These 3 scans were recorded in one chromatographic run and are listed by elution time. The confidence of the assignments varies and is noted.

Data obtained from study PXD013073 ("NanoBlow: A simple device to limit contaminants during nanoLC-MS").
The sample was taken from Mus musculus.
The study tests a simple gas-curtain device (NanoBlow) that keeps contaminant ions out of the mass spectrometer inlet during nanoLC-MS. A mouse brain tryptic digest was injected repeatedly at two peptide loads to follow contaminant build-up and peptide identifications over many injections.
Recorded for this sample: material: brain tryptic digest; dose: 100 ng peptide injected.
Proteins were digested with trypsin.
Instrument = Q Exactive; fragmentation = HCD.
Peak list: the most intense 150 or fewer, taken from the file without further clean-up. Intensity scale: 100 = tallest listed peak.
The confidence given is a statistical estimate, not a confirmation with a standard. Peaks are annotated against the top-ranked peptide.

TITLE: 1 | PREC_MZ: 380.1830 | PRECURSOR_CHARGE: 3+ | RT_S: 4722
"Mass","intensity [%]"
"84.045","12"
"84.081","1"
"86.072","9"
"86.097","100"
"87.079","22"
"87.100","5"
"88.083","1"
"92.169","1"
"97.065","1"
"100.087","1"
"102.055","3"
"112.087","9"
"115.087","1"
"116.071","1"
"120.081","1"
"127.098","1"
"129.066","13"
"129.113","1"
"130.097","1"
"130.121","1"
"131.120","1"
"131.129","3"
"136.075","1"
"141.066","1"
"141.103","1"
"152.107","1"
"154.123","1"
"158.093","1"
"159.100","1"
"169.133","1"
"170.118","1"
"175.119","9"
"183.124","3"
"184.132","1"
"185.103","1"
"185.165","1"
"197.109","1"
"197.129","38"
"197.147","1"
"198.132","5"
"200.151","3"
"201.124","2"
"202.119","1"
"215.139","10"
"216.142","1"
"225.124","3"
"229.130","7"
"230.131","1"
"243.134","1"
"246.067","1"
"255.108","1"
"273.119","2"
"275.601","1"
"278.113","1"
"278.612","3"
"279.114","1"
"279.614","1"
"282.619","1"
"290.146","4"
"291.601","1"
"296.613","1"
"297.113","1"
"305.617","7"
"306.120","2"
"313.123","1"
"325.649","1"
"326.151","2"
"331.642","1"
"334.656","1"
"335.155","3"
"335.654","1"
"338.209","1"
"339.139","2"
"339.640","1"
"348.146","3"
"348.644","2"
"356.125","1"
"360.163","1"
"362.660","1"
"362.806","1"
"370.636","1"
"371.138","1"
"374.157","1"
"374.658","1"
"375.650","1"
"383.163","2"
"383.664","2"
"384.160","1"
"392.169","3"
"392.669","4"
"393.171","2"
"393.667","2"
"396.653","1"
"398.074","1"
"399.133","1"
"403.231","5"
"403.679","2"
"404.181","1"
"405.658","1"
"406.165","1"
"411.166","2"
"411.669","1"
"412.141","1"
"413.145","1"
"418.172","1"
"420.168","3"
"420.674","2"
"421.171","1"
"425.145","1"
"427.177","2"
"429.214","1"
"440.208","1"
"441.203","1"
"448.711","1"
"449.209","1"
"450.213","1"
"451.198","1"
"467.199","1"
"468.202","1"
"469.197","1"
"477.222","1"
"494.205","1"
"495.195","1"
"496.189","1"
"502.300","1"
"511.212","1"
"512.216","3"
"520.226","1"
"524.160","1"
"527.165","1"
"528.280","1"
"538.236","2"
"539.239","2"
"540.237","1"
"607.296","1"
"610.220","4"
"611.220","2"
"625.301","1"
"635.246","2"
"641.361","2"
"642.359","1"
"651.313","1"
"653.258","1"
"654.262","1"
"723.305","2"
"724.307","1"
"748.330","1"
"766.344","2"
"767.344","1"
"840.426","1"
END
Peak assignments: -
Leading candidate: no peptide assigned

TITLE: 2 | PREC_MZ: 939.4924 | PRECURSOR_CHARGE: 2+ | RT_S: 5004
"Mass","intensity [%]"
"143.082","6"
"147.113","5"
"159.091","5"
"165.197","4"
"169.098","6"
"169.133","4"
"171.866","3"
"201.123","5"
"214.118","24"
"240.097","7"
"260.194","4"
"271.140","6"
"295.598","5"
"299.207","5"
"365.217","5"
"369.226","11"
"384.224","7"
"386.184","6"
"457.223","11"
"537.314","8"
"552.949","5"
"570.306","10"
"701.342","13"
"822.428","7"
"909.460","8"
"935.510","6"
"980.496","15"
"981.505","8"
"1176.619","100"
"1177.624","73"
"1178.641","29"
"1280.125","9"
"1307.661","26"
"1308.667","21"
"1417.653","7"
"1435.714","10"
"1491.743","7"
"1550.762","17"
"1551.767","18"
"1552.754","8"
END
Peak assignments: 369.226 [y3 +PPR] | 537.314 [y5 +PA] | 822.428 [y8 +GPM] | 909.460 [y9 +S] | 980.496 [y10 +A] | 1176.619 [y12 +PV] | 1307.661 [y13 +M] | 1550.762 [y15 +GW] | 143.082 [b2 +AA] | 214.118 [b3 +A] | 384.224 [b5 +IG] | 570.306 [b6 +W] | 701.342 [b7 +M] | 169.098 [int. PA] | 159.091 [imm(W)] | 981.505 [y10 13C] | 1177.624 [y12 13C] | 1308.667 [y13 13C] | 1551.767 [y15 13C]
Leading candidate: AAAIGWMPVASGPMPAPPR selected as M+1
Estimated confidence: 99%
Bond coverage: 11 of 18

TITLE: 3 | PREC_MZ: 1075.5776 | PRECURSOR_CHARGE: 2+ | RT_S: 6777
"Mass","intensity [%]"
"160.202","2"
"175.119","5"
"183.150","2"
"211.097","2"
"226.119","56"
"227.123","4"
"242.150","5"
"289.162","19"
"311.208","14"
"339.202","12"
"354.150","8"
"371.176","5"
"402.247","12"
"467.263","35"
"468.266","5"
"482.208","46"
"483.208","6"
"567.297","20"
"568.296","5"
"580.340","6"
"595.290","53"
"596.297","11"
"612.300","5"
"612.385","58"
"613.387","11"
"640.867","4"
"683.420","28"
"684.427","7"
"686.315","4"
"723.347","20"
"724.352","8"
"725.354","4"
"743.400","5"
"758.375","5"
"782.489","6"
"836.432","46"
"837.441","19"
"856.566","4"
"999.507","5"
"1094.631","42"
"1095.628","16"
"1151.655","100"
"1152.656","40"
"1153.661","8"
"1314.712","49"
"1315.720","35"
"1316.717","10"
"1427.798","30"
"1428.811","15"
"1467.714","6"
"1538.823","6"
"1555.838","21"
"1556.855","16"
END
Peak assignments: 175.119 [y1 +R] | 289.162 [y2 +N] | 402.247 [y3 +I] | 612.385 [y5 +PI] | 683.420 [y6 +A] | 782.489 [y7 +V] | 1094.631 [y10 +PTN] | 1151.655 [y11 +G] | 1314.712 [y12 +Y] | 1427.798 [y13 +L] | 1555.838 [y14 +Q] | 354.150 [b3 +C(+39.99)LP] | 482.208 [b4 +Q] | 595.290 [b5 +I] | 723.347 [b6 +Q] | 836.432 [b7 +L] | 999.507 [b8 +Y] | 1467.714 [b13] | 1538.823 [y14-17] | 567.297 [a5] | 226.119 [int. PQ] | 242.150 [int. QI] | 339.202 [int. LPQ] | 467.263 [int. PQIQ] | 227.123 [int. PQ 13C] | 468.266 [int. PQIQ 13C] | 483.208 [b4 13C] | 568.296 [a5 13C] | 596.297 [b5 13C] | 613.387 [y5 13C] | 684.427 [y6 13C] | 724.352 [b6 13C] | 725.354 [b6 13C2] | 837.441 [b7 13C] | 1095.628 [y10 13C] | 1152.656 [y11 13C] | 1153.661 [y11 13C2] | 1315.720 [y12 13C] | 1316.717 [y12 13C2] | 1428.811 [y13 13C] | 1556.855 [y14 13C]
Leading candidate: C(+39.99)LPQIQLYGPTNVAPIINR
Estimated confidence: 70%